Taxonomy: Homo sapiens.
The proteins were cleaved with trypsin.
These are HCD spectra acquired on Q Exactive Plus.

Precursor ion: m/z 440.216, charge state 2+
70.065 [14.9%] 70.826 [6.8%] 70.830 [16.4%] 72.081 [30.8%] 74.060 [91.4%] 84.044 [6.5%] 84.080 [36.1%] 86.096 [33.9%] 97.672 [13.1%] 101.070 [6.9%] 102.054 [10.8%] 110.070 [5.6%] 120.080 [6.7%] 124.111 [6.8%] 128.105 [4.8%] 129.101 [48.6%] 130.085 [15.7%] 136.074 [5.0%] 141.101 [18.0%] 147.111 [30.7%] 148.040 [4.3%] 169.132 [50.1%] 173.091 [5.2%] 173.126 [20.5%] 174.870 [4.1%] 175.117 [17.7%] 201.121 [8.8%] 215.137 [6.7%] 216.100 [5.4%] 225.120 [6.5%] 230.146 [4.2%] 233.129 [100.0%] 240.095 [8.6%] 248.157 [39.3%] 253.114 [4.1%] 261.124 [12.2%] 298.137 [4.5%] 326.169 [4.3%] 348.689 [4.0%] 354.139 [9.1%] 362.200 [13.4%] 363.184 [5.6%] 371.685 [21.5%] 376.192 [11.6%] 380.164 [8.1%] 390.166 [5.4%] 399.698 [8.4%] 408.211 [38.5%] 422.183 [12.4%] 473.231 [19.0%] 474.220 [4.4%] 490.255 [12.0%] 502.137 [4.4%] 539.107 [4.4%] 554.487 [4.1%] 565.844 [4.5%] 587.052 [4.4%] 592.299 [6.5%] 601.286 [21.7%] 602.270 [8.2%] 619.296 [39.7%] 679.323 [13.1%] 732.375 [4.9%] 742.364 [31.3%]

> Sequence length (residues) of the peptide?
7 residues long.

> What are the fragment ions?
imm. T at 74.060, imm. E-H2O at 84.044, imm. K-NH3 at 84.080, imm. L/I at 86.096, imm. Q at 101.070, imm. E at 102.054, y1-H2O at 129.101, y1-NH3 at 130.085, y1 at 147.111, y2-H2O at 230.146, a2 at 233.129, y2 at 248.157, b2 at 261.124, b3-CH4SO at 326.169, y3 at 362.200, b3 at 390.166, p-CH4SO++ at 408.211, y4-NH3 at 473.231, y4 at 490.255, y5-H2O at 601.286, y5-NH3 at 602.270, y5 at 619.296, y6 at 732.375

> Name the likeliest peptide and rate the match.
M[+15.9949]IEQNTK
ID confidence: 0.99

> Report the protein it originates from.
Alpha-1-antitrypsin (SERPINA1, P01009), residues 398 to 404.

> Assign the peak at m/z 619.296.
m/z 619.296 = y5; the last 5 residues (EQNTK), charge 1+.